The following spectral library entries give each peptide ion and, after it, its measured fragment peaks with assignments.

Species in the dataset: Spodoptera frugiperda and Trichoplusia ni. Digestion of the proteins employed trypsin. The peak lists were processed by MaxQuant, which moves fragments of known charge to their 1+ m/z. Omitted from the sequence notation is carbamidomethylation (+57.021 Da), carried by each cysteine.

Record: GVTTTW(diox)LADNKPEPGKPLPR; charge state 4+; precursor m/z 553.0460
110.072 (735),
119.082 (411),
120.081 (383),
129.102 (10000) = a2,
130.086 (2408),
136.076 (819),
146.060 (327),
147.113 (2303),
157.097 (2012) = b2,
157.133 (425) = int. LA-28,
159.113 (477),
174.055 (1004),
175.108 (1042) = int. TT-28,
175.120 (673) = y1,
185.092 (950) = int. TT-18,
185.128 (478) = int. LA,
185.165 (371),
186.123 (323) = int. GK,
199.108 (326) = int. PE-28,
203.103 (1030) = int. TT,
209.091 (316) = int. PE-18,
226.119 (709),
227.102 (464) = int. PE,
233.132 (655),
241.658 (447) = y4^2,
243.146 (335) = int. NK,
255.145 (323) = y2-17,
258.144 (331) = b3,
260.197 (634),
261.155 (314),
272.172 (709) = y2,
283.176 (829) = int. PGK,
286.138 (341),
320.124 (888) = int. TW(diox),
323.135 (474),
361.244 (280),
394.172 (292),
433.208 (351) = int. TW(diox)L,
482.309 (3201) = y4,
494.801 (751),
495.302 (851),
628.347 (394),
630.296 (369),
715.395 (326),
729.410 (292),
743.379 (891),
764.477 (3540) = y7,
800.410 (352),
816.436 (284),
826.418 (1058),
844.433 (1636),
929.522 (724),
957.517 (636),
990.573 (3333) = y9,
990.583 (862),
1103.624 (2739),
1118.670 (429) = y10,
1232.714 (798) = y11,
1347.739 (745) = y12,
1418.776 (1689) = y13,
1531.859 (1042) = y14,
1732.902 (647) = y15-17,
1749.937 (337) = y15,
1850.974 (577) = y16
Conf.: 90%